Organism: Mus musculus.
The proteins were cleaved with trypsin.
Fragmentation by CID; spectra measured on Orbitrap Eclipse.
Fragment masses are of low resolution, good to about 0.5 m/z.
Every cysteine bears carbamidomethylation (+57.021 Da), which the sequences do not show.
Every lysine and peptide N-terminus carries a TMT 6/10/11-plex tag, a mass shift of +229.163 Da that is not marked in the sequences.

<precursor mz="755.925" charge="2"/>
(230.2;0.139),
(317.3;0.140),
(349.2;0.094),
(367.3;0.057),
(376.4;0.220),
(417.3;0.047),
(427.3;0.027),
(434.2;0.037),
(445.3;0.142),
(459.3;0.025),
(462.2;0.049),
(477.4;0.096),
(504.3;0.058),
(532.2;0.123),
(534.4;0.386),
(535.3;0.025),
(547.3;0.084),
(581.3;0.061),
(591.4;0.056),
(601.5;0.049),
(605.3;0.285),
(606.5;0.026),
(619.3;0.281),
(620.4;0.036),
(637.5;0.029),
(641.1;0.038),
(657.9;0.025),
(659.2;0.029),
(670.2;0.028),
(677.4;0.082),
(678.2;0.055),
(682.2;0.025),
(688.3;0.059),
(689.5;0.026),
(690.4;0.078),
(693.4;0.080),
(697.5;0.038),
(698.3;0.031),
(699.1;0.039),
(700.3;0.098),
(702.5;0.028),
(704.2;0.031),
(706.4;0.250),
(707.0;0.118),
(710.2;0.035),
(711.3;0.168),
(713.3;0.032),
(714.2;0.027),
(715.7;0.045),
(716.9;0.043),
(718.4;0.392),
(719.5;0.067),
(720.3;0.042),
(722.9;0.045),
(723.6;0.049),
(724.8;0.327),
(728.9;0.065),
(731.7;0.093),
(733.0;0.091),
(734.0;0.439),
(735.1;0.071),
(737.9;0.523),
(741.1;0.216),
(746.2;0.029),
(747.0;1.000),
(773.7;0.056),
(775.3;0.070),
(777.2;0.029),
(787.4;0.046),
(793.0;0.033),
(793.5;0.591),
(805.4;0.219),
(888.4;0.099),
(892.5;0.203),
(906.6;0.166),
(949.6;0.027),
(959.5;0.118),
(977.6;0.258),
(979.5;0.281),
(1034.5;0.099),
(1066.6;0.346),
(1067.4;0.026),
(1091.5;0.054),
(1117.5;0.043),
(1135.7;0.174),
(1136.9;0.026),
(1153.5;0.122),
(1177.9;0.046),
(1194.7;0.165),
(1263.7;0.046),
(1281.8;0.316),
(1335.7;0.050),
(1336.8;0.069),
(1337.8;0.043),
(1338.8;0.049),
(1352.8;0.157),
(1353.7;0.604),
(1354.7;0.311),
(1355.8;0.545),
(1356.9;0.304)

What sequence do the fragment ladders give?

Converting the precursor at m/z 755.925 (2+) to neutral mass gives 1509.835 Da.

Take water plus a proton (19.018) as the start and read the y series from the C-terminus:
y1 376.4: +357.4 = K(+229.16)
y2 477.4: +101.0 = T
y3 534.4: +57.0 = G
y4 605.3: +70.9 = A
y5 706.4: +101.1 = T
y6 793.5: +87.1 = S
y7 892.5: +99.0 = V
y8 979.5: +87.0 = S
y9 1066.6: +87.1 = S
y10 1194.7: +128.1 = Q
From the end of the y ladder to the whole peptide (MH+): 316.1 = S with the terminal +229.16

b ions in order from the N-terminus, measured from a proton (1.007):
b1 317.3: +316.3 = S with the terminal +229.16
b2 445.3: +128.0 = Q
b3 532.2: +86.9 = S
b4 619.3: +87.1 = S
b5 718.4: +99.1 = V
b6 805.4: +87.0 = S
b7 906.6: +101.2 = T
b8 977.6: +71.0 = A
b9 1034.5: +56.9 = G
b10 1135.7: +101.2 = T
Step from the last b ion to MH+ less water: 357.1 = K(+229.16)

SQSSVSTAGTK, calculated mass 1509.840 Da, is the peptide that was matched.

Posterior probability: 0.99
Peak labels:
b1: 317.3
y1: 376.4
a2: 417.3
b2-H2O: 427.3
b2: 445.3
y2-H2O: 459.3
y2: 477.4
a3: 504.3
b3: 532.2
y3: 534.4
y3 iso1: 535.3
a4: 591.4
b4-H2O: 601.5
y4: 605.3
y4 iso1: 606.5
b4: 619.3
b4 iso1: 620.4
a5: 690.4
y5: 706.4
b5: 718.4
b5 iso1: 719.5
prec-H2O 2+: 747.0
b6-H2O: 787.4
y6: 793.5
b6: 805.4
b7-H2O: 888.4
y7: 892.5
b7: 906.6
a8: 949.6
b8-H2O: 959.5
b8: 977.6
y8: 979.5
b9: 1034.5
y9: 1066.6
b10-H2O: 1117.5
b10: 1135.7
y10: 1194.7